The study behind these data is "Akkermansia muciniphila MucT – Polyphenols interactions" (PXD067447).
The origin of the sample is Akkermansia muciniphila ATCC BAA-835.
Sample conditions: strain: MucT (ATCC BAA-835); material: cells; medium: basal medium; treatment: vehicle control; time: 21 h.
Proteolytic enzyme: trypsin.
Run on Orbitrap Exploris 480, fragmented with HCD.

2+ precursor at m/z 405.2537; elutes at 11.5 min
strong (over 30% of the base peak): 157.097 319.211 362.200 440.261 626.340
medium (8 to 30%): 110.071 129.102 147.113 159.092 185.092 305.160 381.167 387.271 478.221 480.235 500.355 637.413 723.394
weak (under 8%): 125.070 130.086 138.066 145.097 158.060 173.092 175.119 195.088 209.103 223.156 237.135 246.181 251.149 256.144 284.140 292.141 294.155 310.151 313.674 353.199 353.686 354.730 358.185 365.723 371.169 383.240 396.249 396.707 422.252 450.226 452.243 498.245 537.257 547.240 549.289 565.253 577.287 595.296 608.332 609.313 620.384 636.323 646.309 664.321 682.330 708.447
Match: TAHLVIR
Assignment confidence: 0.98
Monoisotopic mass: 808.4919 Da; Mass error: +1.1 ppm; Backbone bonds with an ion: 5 of 6; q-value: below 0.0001; Protein match: Uncharacterized protein (Amuc_2133, B2UPR4); Location: 75-81; Protein's organism: Akkermansia muciniphila; Stretches of unproven order: V5-I6
Matched peaks:
110.071: immonium H
145.097: a2
173.092: b2
175.119: y1
292.141: b3-H2O
310.151: b3
319.211: y5(2+)
354.730: y6(2+)
387.271: y3
396.249: p-H2O(2+)
500.355: y4
620.384: y5-NH3
637.413: y5
708.447: y6
Probably co-isolated: SPWGHVK, 2+, precursor 405.72. Ions: y1 147.113, b2 185.092, y2 246.181, b3 371.169, y3 383.240, y4 440.261, b5 565.253, y5 626.340, b6 664.321, y6 723.394